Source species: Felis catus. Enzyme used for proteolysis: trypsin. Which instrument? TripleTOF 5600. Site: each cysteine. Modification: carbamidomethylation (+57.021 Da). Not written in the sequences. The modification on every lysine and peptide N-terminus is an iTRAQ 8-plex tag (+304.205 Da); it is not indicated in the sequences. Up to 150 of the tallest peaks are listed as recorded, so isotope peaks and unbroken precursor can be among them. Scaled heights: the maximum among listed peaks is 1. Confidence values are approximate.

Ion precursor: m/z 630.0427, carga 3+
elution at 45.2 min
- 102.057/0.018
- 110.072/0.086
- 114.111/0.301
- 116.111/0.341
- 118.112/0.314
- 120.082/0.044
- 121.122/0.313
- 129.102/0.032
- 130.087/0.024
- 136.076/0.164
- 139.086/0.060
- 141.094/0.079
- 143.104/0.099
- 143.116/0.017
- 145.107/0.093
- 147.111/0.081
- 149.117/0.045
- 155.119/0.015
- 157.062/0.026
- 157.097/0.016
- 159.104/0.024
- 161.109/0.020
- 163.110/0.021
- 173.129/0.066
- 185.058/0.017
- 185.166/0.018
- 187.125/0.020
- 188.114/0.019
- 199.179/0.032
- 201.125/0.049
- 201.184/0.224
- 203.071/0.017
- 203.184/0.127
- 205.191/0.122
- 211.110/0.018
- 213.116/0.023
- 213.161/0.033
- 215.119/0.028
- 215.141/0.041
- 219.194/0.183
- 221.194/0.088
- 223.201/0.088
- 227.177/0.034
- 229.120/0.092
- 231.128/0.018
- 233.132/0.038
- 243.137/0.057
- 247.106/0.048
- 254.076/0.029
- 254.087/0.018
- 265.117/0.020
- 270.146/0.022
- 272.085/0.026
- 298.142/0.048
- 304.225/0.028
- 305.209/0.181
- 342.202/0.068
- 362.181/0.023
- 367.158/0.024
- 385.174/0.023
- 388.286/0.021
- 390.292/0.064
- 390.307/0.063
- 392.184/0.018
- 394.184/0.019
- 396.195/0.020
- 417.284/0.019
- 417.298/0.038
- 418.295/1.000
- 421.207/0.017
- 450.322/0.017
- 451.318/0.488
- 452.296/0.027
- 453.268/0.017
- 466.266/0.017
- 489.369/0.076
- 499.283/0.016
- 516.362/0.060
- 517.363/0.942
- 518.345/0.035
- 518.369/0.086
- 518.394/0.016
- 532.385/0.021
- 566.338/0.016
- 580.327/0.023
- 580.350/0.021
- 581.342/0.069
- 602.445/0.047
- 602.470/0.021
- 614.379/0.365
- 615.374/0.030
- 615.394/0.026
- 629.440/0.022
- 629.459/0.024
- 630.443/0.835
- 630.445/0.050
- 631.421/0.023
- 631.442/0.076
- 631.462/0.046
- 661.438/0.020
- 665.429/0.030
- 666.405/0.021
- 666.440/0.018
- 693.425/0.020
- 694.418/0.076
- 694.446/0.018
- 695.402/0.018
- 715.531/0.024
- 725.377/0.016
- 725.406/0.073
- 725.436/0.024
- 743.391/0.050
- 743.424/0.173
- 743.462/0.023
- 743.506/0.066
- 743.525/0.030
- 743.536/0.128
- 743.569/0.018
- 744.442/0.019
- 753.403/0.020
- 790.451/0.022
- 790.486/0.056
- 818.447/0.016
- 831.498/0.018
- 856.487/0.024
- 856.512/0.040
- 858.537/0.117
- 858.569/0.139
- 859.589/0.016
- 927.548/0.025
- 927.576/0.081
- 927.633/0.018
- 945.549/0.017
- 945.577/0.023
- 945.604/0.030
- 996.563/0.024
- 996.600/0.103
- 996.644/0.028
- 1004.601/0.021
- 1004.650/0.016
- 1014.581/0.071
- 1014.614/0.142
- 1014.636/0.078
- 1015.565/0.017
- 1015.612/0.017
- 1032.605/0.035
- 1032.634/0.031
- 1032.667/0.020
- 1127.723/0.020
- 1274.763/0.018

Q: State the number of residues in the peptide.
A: Number of residues: 11.

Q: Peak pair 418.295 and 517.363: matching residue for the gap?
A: Gap of 99.068 observed, consistent with residue mass 99.068 for valine (V).

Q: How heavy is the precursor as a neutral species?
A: Computed: 1887.106 Da. Method: (m/z − 1.00728) × 3.

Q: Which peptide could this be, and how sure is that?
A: IVLLDSSLEYK - 99%

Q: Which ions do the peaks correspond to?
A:
* 102.057 = E immonium
* 114.111 = reporter
* 116.111 = reporter
* 118.112 = reporter
* 121.122 = reporter
* 136.076 = Y immonium
* 173.129 = int(SL-CO)
* 185.166 = int(VL-CO)
* 199.179 = int(LL-CO)
* 201.125 = int(SL)
* 213.161 = int(VL)
* 227.177 = int(LL)
* 229.120 = int(LD)
* 342.202 = int(LLD)
* 390.307 = a1
* 418.295 = b1
* 451.318 = y1
* 489.369 = a2
* 517.363 = b2
* 518.369 = b2 M+1
* 602.445 = a3
* 614.379 = y2
* 725.406 = y3-H2O
* 743.424 = y3
* 743.536 = b4
* 856.512 = y4
* 858.569 = b5
* 927.576 = b6-H2O
* 945.604 = b6
* 1014.614 = b7-H2O
* 1015.612 = b7-H2O M+1
* 1032.634 = b7
* 1274.763 = b9

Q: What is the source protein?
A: T-complex protein 1 subunit gamma (CCT3, A0ABI7XF76), residues 238 to 248.

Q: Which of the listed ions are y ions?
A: y1, y2, y3 and y4.

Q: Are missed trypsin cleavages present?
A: No site was missed.